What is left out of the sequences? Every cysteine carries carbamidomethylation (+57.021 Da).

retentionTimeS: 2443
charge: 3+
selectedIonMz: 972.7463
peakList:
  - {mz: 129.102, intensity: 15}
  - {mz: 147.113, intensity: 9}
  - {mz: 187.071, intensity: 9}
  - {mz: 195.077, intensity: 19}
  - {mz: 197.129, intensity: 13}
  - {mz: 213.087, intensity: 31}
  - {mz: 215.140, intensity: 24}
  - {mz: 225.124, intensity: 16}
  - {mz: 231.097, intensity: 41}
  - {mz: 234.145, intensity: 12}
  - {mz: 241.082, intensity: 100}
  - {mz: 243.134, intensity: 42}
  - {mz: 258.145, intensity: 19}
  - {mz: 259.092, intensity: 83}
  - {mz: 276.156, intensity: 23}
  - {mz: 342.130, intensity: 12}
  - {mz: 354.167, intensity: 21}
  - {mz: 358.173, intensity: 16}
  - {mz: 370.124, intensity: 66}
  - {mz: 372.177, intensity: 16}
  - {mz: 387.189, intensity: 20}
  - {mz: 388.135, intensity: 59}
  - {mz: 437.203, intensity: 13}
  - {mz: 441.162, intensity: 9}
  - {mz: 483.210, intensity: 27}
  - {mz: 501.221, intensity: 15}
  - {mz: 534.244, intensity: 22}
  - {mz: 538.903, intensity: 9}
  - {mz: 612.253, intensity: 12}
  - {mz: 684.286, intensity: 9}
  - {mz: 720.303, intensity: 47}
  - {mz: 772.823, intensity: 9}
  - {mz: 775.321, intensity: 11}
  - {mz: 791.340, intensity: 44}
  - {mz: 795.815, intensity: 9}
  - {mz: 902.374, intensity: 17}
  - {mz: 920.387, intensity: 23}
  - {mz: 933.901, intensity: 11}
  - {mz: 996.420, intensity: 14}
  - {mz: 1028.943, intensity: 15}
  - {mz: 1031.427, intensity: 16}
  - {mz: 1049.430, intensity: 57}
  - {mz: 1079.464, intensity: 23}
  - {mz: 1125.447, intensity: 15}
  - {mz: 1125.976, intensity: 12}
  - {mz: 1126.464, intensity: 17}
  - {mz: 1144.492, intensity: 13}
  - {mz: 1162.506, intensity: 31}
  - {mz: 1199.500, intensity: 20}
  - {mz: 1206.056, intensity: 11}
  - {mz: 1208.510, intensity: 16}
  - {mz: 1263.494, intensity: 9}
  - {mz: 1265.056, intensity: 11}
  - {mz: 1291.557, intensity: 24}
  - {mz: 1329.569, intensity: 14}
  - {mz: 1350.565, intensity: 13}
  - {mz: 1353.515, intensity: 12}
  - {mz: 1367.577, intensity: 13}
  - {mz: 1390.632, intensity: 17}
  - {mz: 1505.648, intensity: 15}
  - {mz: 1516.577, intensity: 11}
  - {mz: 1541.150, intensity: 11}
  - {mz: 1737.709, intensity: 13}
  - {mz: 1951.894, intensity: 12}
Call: EEELEETGN(deam)QHNDVEIEEAGEEEEK
Estimated probability: 75%
Alternatives: EEELEETGNQ(deam)HNDVEIEEAGEEEEK - 5%; EEELEETGNQHN(deam)DVEIEEAGEEEEK - 5%
The peaks do not settle the modification site.
From protein: Pinin (PNN, Q9H307)
Ions assigned (best match): y1 (147.11), y2 (276.16), y4 (534.24), y6 (720.30), y7 (791.34), y8 (920.39), y9 (1049.43), y10 (1162.51), y11 (1291.56), y12 (1390.63), y13 (1505.65), y18 2+ (1028.94), y19 2+ (1079.46), y21 2+ (1208.51), y22 2+ (1265.06), y23 2+ (1329.57), b2 (259.09), b3 (388.14), b4 (501.22), y1-H2O (129.10), y2-H2O (258.15), y3-H2O (387.19), y8-H2O (902.37), y9-H2O (1031.43), y10-H2O (1144.49), y16-H2O 2+ (933.90), y21-H2O 2+ (1199.50), b2-H2O (241.08), b3-H2O (370.12), b4-H2O (483.21), b5-H2O (612.25), a2 (231.10), GE internal (187.07), EL-CO internal (215.14), EL-H2O internal (225.12), EL internal (243.13), EEL-H2O internal (354.17), EEL internal (372.18)

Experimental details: Species of origin: Homo sapiens. Experimental condition: clinical group: histologically normal; time: adult; material: CD4+ T cells; extract: basic reversed-phase peptide fractionation; method: basic reversed-phase fractionation, LTQ Orbitrap Elite; fraction: 13. The protein sample was treated with trypsin for digestion. Fragmentation by HCD.